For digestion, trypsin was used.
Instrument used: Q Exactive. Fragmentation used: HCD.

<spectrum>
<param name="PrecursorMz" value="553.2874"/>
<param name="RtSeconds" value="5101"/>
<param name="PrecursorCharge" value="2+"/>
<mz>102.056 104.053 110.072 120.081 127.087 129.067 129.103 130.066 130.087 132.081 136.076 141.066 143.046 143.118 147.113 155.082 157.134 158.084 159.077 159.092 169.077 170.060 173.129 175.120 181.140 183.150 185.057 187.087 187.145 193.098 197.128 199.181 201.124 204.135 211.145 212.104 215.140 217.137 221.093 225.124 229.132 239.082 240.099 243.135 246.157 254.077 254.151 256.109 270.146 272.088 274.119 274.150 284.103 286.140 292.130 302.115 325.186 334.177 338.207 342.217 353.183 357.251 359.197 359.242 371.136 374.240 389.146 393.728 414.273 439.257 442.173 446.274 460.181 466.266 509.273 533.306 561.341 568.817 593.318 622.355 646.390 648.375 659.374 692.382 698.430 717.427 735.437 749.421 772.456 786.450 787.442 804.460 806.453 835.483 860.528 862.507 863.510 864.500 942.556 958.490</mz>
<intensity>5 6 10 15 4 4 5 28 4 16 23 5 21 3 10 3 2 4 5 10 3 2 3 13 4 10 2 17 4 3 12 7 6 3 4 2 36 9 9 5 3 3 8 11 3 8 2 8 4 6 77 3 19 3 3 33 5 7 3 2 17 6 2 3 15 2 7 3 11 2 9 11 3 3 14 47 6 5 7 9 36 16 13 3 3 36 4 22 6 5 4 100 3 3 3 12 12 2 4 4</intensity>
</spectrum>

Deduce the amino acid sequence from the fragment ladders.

The precursor has m/z 553.2874 and charge 2+, which gives a neutral mass of 1104.560 Da.

Beginning at water plus a proton (19.018), read the y ions from the C-terminus:
y1 175.120: +156.102 = R
y2 246.157: +71.037 = A
y3 359.242: +113.085 = L/I
y4 446.274: +87.032 = S
y5 533.306: +87.032 = S
y6 646.390: +113.084 = L/I
y7 717.427: +71.037 = A
y8 804.460: +87.033 = S
Step from the last y ion to MH+: 301.11 = perhaps D + W (order unknown)

b ions: N-terminus first, starting mass one proton (1.007):
b2 302.115: +301.108 = perhaps D + W (order unknown)
b3 389.146: +87.031 = S
b4 460.181: +71.035 = A

Result: [301.108 Da]SALSSLAR, incomplete where a mass is shown. Mass does not tell L from I, so L stands for either.

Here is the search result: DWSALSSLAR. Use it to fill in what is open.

301.108 = DW (calculated 301.106)
Peptide mass: 1104.556 Da (calculated).

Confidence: very strong
Assigned peaks: 175.120 y1, 246.157 y2, 359.242 y3, 446.274 y4, 533.306 y5, 646.390 y6, 717.427 y7, 804.460 y8, 302.115 b2, 389.146 b3, 460.181 b4, 229.132 y2-NH3, 342.217 y3-NH3, 786.450 y8-H2O, 393.728 y8-H2O++, 284.103 b2-H2O, 371.136 b3-H2O, 442.173 b4-H2O, 274.119 a2, 141.066 SA-H2O internal, 159.077 SA internal, 173.129 LS-CO internal, 201.124 LS internal, 159.092 imm. W
Looks chimeric with: ELLTSFGPLK, 2+, precursor 552.82. Ions: 147.113 y1, 243.135 b2, 357.251 y3, 414.273 y4, 561.341 y5, 648.375 y6, 749.421 y7, 862.507 y8